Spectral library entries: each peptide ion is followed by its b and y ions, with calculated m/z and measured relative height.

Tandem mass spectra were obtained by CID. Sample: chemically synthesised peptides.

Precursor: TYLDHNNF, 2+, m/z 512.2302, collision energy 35
166.086 / 9 [y1+]
265.118 / 37 [b2+]
266.119 / 5 [y4++]
280.129 / 2 [y2+]
372.669 / 2 [b6++]
378.202 / 6 [b3+]
380.175 / 3 [y6++]
394.172 / 5 [y3+]
429.691 / 17 [b7++]
461.706 / 4 [y7++]
493.229 / 4 [b4+]
531.231 / 4 [y4+]
630.288 / 2 [b5+]
646.258 / 20 [y5+]
744.331 / 4 [b6+]
759.342 / 100 [y6+]
858.374 / 22 [b7+]
922.405 / 2 [y7+]

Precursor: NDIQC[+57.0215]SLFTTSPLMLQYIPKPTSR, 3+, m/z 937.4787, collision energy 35
343.161 / 12 [b3+]
460.251 / 2 [y4+]
471.220 / 5 [b4+]
545.306 / 2 [y9++]
631.250 / 6 [b5+]
685.399 / 12 [y6+]
718.282 / 4 [b6+]
772.437 / 22 [y13++]
798.483 / 3 [y7+]
815.953 / 43 [y14++]
831.367 / 10 [b7+]
866.477 / 47 [y15++]
917.001 / 73 [y16++]
961.547 / 6 [y8+]
978.435 / 8 [b8+]
990.535 / 100 [y17++]
1047.077 / 32 [y18++]
1079.483 / 4 [b9+]
1089.605 / 1 [y9+]
1090.593 / 55 [y19++]
1170.608 / 78 [y20++]
1180.530 / 5 [b10+]
1234.637 / 66 [y21++]
1267.562 / 2 [b11+]
1291.179 / 8 [y22++]

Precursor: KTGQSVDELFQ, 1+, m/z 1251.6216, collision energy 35
415.230 / 2 [b4+]
502.262 / 1 [b5+]
601.330 / 10 [b6+]
716.357 / 32 [b7+]
837.399 / 2 [y7+]
845.400 / 17 [b8+]
958.484 / 49 [b9+]
1022.479 / 5 [y9+]
1105.552 / 100 [b10+]
1123.527 / 10 [y10+]

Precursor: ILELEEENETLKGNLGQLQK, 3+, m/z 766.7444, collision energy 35
227.175 / 3 [b2+]
356.218 / 5 [b3+]
388.255 / 3 [y3+]
469.302 / 3 [b4+]
493.293 / 4 [y9++]
516.314 / 1 [y4+]
549.835 / 2 [y10++]
573.336 / 7 [y5+]
598.345 / 4 [b5+]
664.880 / 5 [y12++]
686.420 / 7 [y6+]
721.902 / 10 [y13++]
727.387 / 5 [b6+]
786.423 / 9 [y14++]
800.462 / 3 [y7+]
806.907 / 4 [b14++]
850.944 / 23 [y15++]
856.430 / 3 [b7+]
857.484 / 6 [y8+]
863.449 / 8 [b15++]
891.960 / 2 [b16++]
915.466 / 35 [y16++]
955.989 / 3 [b17++]
970.473 / 1 [b8+]
972.008 / 41 [y17++]
985.579 / 3 [y9+]
1012.531 / 4 [b18++]
1036.529 / 100 [y18++]
1076.560 / 7 [b19++]
1093.071 / 9 [y19++]
1098.663 / 1 [y10+]
1099.515 / 2 [b9+]
1200.563 / 1 [b10+]
1313.647 / 2 [b11+]

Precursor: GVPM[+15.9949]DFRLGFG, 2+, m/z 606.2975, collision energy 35
223.108 / 3 [y2+]
393.213 / 2 [y4+]
401.185 / 2 [b4+]
410.195 / 1 [b7++]
466.737 / 3 [b8++]
495.247 / 6 [b9++]
516.212 / 10 [b5+]
528.253 / 100 [y9++]
549.314 / 10 [y5+]
568.781 / 26 [b10++]
577.787 / 9 [y10++]
663.281 / 2 [b6+]
696.383 / 19 [y6+]
811.410 / 11 [y7+]
819.382 / 6 [b7+]
932.466 / 2 [b8+]
958.445 / 3 [y8+]
989.487 / 4 [b9+]
1055.498 / 2 [y9+]

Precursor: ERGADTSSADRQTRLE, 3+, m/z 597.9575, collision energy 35
261.145 / 1 [y2+]
286.151 / 3 [b2+]
401.730 / 62 [y6++]
402.678 / 4 [b8++]
459.244 / 1 [y7++]
494.762 / 3 [y8++]
495.710 / 1 [b10++]
518.293 / 1 [y4+]
529.237 / 41 [b5+]
573.760 / 6 [b11++]
581.794 / 6 [y10++]
630.284 / 1 [b6+]
632.318 / 100 [y11++]
646.352 / 6 [y5+]
688.313 / 3 [b13++]
689.831 / 7 [y12++]
725.350 / 3 [y13++]
753.861 / 38 [y14++]
802.453 / 4 [y6+]
804.348 / 4 [b8+]
990.412 / 13 [b10+]

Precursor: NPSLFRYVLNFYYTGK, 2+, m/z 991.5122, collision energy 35
299.135 / 1 [b3+]
305.182 / 23 [y3+]
412.219 / 1 [b4+]
468.245 / 50 [y4+]
489.264 / 3 [b8++]
503.256 / 2 [y8++]
545.806 / 7 [b9++]
552.790 / 2 [y9++]
559.287 / 4 [b5+]
602.827 / 15 [b10++]
631.309 / 46 [y5+]
634.322 / 1 [y10++]
676.362 / 46 [b11++]
712.372 / 5 [y11++]
715.389 / 26 [b6+]
757.893 / 10 [b12++]
778.377 / 50 [y6+]
785.906 / 8 [y12++]
839.425 / 12 [b13++]
842.448 / 12 [y13++]
878.452 / 28 [b7+]
885.964 / 26 [y14++]
889.949 / 11 [b14++]
892.420 / 63 [y7+]
918.459 / 11 [b15++]
934.491 / 55 [y15++]
977.520 / 88 [b8+]
1005.504 / 42 [y8+]
1090.604 / 98 [b9+]
1104.572 / 16 [y9+]
1204.647 / 68 [b10+]
1267.636 / 19 [y10+]
1351.716 / 83 [b11+]
1423.737 / 11 [y11+]
1514.779 / 100 [b12+]
1570.805 / 10 [y12+]
1677.842 / 77 [b13+]
1683.889 / 5 [y13+]
1770.921 / 3 [y14+]
1778.890 / 30 [b14+]
1835.911 / 14 [b15+]

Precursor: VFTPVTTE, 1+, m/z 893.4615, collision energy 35
348.192 / 1 [b3+]
350.156 / 3 [y3+]
445.245 / 2 [b4+]
449.224 / 2 [y4+]
544.313 / 15 [b5+]
546.277 / 100 [y5+]
645.361 / 14 [b6+]
647.325 / 29 [y6+]
746.408 / 14 [b7+]

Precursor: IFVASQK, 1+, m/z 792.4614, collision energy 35
261.160 / 30 [b2+]
275.171 / 16 [y2+]
360.228 / 40 [b3+]
362.203 / 59 [y3+]
431.265 / 40 [b4+]
433.241 / 98 [y4+]
518.297 / 12 [b5+]
532.309 / 100 [y5+]
646.356 / 44 [b6+]
679.377 / 24 [y6+]

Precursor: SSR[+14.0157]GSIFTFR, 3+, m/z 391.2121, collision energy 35
175.119 / 1 [y1+]
212.121 / 7 [y3++]
245.124 / 2 [b5++]
285.655 / 68 [y4++]
301.666 / 27 [b6++]
322.187 / 16 [y2+]
342.197 / 6 [y5++]
345.188 / 1 [b3+]
375.201 / 35 [b7++]
385.713 / 100 [y6++]
402.210 / 1 [b4+]
423.235 / 58 [y3+]
425.725 / 6 [b8++]
489.242 / 7 [b5+]
499.259 / 3 [b9++]
570.303 / 45 [y4+]
602.326 / 34 [b6+]
749.394 / 3 [b7+]

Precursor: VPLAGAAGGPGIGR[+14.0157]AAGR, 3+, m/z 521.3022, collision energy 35
197.128 / 7 [b2+]
310.213 / 5 [b3+]
381.250 / 11 [b4+]
434.759 / 3 [y9++]
438.271 / 3 [b5+]
463.270 / 9 [y10++]
491.781 / 36 [y11++]
509.308 / 7 [b6+]
527.299 / 11 [y12++]
562.818 / 16 [y13++]
580.345 / 5 [b7+]
591.329 / 100 [y14++]
626.847 / 86 [y15++]
637.367 / 1 [b8+]
683.389 / 45 [y16++]
731.916 / 7 [y17++]

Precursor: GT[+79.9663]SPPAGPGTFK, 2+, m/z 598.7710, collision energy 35
239.043 / 2 [b2+]
294.181 / 7 [y2+]
303.666 / 1 [y6++]
326.075 / 2 [b3+]
339.184 / 2 [y7++]
387.711 / 2 [y8++]
395.229 / 3 [y3+]
423.128 / 2 [b4+]
436.237 / 100 [y9++]
452.250 / 2 [y4+]
479.753 / 41 [y10++]
520.180 / 3 [b5+]
570.260 / 48 [y11++]
591.217 / 6 [b6+]
606.325 / 24 [y6+]
648.239 / 3 [b7+]
677.362 / 5 [y7+]
774.414 / 16 [y8+]
802.313 / 2 [b9+]
871.467 / 41 [y9+]
903.361 / 2 [b10+]
958.499 / 5 [y10+]
1050.429 / 2 [b11+]